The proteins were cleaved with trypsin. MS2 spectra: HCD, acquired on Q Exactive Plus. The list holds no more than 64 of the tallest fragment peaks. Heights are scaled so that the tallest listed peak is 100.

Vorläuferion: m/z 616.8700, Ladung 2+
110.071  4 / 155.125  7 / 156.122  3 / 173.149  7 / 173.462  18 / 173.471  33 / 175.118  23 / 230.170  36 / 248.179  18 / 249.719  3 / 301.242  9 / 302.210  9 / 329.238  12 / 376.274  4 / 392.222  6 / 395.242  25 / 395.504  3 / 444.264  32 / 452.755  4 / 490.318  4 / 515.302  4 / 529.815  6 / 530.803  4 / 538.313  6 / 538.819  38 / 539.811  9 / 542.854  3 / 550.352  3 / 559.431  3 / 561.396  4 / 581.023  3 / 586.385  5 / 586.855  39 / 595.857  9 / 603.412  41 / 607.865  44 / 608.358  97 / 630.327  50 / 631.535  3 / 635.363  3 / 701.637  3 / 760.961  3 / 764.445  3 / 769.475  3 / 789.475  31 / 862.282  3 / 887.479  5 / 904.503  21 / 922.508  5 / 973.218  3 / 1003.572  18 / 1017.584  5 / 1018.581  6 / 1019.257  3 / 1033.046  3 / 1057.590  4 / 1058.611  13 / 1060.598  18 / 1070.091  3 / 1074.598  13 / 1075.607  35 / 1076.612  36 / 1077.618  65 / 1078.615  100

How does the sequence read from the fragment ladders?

Precursor m/z 616.8700, charge 2+, neutral mass 1231.725 Da.

The y ladder begins at 19.018 (water plus a proton) and is read from the C-terminus:
y1 175.118: +156.100 = R
y3 603.412: +428.294 = tentatively A + K(+229.16), order unknown
y? 789.475: +186.063 = tentatively W, or A + D, or E + G, order unknown
y? 904.503: +115.028 = D
The gap from the last y ion to the whole peptide (MH+) is 328.23, which corresponds to V with the terminal +229.16

b series from the N-terminal end, starting value H+ (1.007):
b1 329.238: +328.231 = V with the terminal +229.16
b2 444.264: +115.026 = D
b3 515.302: +71.038 = A
b4 630.327: +115.025 = D
Delta mass, final b ion to full peptide (MH+ minus water): 584.40 = a gap that this step does not resolve

That gives (tmt)-VDAD[gap 428.294]R; these steps do not settle the rest.

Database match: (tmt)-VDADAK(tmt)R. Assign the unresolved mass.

AK(tmt) weighs 428.295, for the gap of 428.294.
Whole peptide: calculated 1231.729 Da, measured 1231.725.

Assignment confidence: 0.95
Peak annotations:
y1: 175.12
whole tag: 230.17
a1: 301.24
b1: 329.24
y5^2+: 395.24
b2: 444.26
y6^2+: 452.76
b3: 515.30
b6^2+: 529.82
y3-NH3: 586.39
y3: 603.41
p-H2O^2+: 607.87
p-NH3^2+: 608.36
b4: 630.33
y5: 789.48
y6-NH3: 887.48
y6: 904.50